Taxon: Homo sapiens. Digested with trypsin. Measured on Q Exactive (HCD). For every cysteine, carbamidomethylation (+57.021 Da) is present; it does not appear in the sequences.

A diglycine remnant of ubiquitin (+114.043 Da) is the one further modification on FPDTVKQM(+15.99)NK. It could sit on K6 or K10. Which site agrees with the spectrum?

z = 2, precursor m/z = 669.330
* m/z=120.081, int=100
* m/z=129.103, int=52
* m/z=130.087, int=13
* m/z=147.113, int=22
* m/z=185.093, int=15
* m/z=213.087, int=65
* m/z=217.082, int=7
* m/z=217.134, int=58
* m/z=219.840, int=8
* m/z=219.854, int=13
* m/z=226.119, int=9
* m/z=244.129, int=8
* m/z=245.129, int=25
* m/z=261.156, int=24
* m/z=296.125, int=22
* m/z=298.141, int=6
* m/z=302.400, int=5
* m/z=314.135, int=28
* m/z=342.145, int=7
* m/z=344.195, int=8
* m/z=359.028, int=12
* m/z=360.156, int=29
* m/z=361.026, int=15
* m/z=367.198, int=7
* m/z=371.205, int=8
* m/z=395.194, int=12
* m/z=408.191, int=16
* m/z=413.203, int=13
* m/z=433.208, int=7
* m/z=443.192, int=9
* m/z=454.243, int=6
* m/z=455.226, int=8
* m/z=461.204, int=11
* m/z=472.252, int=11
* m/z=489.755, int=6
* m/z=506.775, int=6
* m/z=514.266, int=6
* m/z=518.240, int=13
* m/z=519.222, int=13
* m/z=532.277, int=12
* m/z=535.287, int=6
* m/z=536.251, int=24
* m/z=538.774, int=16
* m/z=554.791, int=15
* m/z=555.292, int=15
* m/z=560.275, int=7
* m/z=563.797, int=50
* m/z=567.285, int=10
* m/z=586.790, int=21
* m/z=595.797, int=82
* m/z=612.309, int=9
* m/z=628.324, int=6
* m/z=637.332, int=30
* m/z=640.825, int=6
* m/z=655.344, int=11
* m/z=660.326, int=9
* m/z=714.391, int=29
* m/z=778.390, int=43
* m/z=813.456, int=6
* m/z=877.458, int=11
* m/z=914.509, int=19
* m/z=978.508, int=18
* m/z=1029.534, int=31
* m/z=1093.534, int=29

Site = K6; peptide = FPDTVK(+114.04)QM(+15.99)NK. Take y1 at 147.113, y3 at 408.191 and y4 at 536.251: this evidence fits K6 and not K10.

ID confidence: 99%
Peak identities: 120.081 (immonium F); 129.103 (y1-H2O); 130.087 (y1-NH3); 147.113 (y1); 185.093 (int. PD-CO); 213.087 (int. PD); 217.082 (int. DT); 217.134 (a2); 244.129 (y2-NH3); 245.129 (b2); 261.156 (y2); 296.125 (int. PDT-H2O); 314.135 (int. PDT); 342.145 (b3-H2O); 344.195 (y3-CH4SO); 360.156 (b3); 371.205 (int. K(+114.04)Q); 408.191 (y3); 413.203 (int. PDTV); 433.208 (a4); 443.192 (b4-H2O); 461.204 (b4); 472.252 (y4-CH4SO); 489.755 (y7++); 518.240 (y4-H2O); 519.222 (y4-NH3); 532.277 (a5); 536.251 (y4); 560.275 (b5); 563.797 (y9-CH4SO++); 586.790 (y9-H2O++); 595.797 (y9++); 637.332 (precursor-CH4SO++); 655.344 (int. PDTVK(+114.04)); 660.326 (precursor-H2O++); 714.391 (y5-CH4SO); 778.390 (y5); 813.456 (y6-CH4SO); 877.458 (y6); 914.509 (y7-CH4SO); 978.508 (y7); 1029.534 (y8-CH4SO); 1093.534 (y8)